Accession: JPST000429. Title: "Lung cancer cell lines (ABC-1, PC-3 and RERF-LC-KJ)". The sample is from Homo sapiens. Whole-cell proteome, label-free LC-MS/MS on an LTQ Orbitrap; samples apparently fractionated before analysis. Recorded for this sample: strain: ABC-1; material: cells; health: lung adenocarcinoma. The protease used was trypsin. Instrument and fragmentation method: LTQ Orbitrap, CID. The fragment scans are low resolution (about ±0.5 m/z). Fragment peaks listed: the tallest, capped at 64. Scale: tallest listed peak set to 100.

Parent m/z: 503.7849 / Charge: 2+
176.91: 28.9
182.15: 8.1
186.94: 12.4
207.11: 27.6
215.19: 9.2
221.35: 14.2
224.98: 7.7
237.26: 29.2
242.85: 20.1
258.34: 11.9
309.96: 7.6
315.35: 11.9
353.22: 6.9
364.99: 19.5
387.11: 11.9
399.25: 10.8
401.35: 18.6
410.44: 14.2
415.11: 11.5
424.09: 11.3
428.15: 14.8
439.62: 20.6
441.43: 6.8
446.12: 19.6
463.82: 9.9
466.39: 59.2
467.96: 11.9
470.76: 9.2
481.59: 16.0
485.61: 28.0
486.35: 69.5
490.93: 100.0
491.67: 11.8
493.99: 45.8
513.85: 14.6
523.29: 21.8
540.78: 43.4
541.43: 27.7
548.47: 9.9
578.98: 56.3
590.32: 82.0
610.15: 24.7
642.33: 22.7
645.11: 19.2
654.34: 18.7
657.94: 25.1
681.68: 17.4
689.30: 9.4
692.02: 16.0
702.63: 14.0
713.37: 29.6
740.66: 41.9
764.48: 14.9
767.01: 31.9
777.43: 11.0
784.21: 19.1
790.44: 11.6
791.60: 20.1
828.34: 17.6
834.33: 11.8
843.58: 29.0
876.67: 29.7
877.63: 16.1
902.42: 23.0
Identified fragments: 364.99 y3 +AFQ; 466.39 y4 +T; 578.98 y5 +L; 428.15 b4; 541.43 b5 +L; 642.33 b6 +T; 713.37 b7 +A; 523.29 b5-H2O
Suggested sequence: SLNILTAFQ
Certainty: highly likely, 95%
Chemical formula: C46H75N11O14
Bond coverage: 4 of 8
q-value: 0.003
From protein: Endoplasmic reticulum resident protein 29 (ERP29, P30040)
Protein positions: 244-252
Protein's organism: Homo sapiens
Precursor neutral mass: 1005.555 Da
Specificity: one end was not made by the enzyme
Order not shown by the fragments: S1-I4, F8-Q9